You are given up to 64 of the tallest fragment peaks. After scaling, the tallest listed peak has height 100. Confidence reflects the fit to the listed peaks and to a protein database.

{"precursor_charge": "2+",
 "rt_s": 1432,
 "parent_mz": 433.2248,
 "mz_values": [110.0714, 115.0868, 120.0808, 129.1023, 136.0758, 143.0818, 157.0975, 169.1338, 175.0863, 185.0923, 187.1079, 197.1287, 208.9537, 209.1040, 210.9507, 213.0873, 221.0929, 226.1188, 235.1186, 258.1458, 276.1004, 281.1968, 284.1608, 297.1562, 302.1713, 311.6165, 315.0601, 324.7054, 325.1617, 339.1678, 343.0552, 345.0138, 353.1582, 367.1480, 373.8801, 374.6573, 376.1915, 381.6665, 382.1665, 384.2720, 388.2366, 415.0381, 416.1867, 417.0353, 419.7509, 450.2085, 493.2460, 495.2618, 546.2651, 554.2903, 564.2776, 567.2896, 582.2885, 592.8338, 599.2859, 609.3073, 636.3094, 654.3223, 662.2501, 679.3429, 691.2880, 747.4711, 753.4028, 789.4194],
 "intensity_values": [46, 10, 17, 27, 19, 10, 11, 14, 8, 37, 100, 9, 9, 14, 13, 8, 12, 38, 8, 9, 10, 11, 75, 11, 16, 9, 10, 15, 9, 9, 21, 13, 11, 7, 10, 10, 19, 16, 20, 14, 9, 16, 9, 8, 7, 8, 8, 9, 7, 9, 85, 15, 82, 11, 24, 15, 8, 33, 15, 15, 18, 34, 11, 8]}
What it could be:
1) APQPTSPPA	possible, 55%
2) AASPPASPAP	unlikely, 25%
3) PSPAASAPPA	unlikely, 5%
4) something else	unlikely, 15%
Measured neutral mass: 864.435 Da
Fragment assignments (best match):
187.1079  y2
284.1608  y3
297.1562  b3
495.2618  b5
554.2903  a6
564.2776  b6-H2O
582.2885  b6
679.3429  b7

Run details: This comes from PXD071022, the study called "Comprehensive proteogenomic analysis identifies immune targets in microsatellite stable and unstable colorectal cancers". Sample from Homo sapiens. The sample: material: primary tumor tissue (colon); clinical group: colorectal adenocarcinoma; extract: HLA class I peptides (W6/32 immunoprecipitation). Protease digestion: not performed. Spectrometer: Orbitrap Ascend.